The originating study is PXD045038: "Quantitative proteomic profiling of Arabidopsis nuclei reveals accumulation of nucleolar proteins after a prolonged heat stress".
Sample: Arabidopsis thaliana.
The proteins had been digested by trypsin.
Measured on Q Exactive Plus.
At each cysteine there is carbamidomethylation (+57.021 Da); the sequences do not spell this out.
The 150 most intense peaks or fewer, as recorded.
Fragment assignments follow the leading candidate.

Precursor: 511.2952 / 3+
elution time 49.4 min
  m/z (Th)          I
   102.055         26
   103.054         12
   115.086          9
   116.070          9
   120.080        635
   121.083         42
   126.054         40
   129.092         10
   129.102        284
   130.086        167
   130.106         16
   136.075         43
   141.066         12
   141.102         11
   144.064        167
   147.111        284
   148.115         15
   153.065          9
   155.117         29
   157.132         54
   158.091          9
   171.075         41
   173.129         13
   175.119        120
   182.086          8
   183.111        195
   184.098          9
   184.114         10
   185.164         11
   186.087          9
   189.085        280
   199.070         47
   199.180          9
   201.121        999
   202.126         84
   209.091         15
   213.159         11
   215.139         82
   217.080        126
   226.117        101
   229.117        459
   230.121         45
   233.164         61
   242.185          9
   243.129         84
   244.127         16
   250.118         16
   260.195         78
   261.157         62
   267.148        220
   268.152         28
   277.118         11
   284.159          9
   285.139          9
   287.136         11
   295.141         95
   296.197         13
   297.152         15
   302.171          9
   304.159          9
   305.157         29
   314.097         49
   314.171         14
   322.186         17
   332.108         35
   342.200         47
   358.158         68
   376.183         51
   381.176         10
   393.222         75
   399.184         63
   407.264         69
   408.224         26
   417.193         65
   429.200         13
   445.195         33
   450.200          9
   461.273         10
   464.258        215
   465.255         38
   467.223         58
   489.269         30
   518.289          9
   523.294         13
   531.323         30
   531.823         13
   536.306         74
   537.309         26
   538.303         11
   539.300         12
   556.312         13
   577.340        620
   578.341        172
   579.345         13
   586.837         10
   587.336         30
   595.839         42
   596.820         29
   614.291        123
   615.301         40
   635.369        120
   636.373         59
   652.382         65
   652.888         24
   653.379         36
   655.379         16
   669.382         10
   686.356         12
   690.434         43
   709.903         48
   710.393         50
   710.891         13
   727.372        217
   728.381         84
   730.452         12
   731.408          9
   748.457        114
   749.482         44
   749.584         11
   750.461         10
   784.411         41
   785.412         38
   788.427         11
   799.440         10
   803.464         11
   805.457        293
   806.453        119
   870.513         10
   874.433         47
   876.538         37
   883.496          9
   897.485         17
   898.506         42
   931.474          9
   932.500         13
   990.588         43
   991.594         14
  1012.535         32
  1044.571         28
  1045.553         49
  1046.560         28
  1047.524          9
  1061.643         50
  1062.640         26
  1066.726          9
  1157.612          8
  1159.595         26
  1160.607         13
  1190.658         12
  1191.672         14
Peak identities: 147.111 y1 | 260.195 y2 | 407.264 y3 | 536.306 y4 | 635.369 y5 | 748.457 y6 | 876.538 y7 | 990.588 y8 | 1061.643 y9 | 531.323 y9++ | 1190.658 y10 | 595.839 y10++ | 652.382 y11++ | 709.903 y12++ | 229.117 b2 | 342.200 b3 | 784.411 b7 | 897.485 b8 | 129.102 y1-H2O | 130.086 y1-NH3 | 242.185 y2-H2O | 518.289 y4-H2O | 730.452 y6-H2O | 586.837 y10-H2O++ | 587.336 y10-NH3++ | 201.121 a2 | 158.091 AN-CO internal | 185.164 IV-CO internal | 186.087 AN internal | 213.159 IV internal | 233.164 FI-CO internal | 261.157 FI internal | 277.118 EF internal | 314.171 LEA internal | 358.158 DLE internal | 376.183 VEF internal | 489.269 IVEF internal | 102.055 immonium E | 120.080 immonium F | 121.083 immonium F iso1 | 130.106 y1-H2O iso1 | 148.115 y1 iso1 | 202.126 a2 iso1 | 230.121 b2 iso1 | 531.823 y9++ iso1 | 537.309 y4 iso1 | 636.373 y5 iso1 | 652.888 y11++ iso1 | 785.412 b7 iso1 | 991.594 y8 iso1 | 1062.640 y9 iso1
Peptide call: LDLEANKIVEFIK, secure
Modified residues: none
Chemical formula: C71H118N16O21
Calculated monoisotopic mass: 1530.8657 Da
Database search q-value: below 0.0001
Measured neutral mass: 1530.864 Da
Probably co-isolated: FFLFYER, 2+, precursor 511.26. Ions: 175.119 y1 | 295.141 b2 | 304.159 y2 | 408.224 b3 | 467.223 y3 | 614.291 y4 | 727.372 y5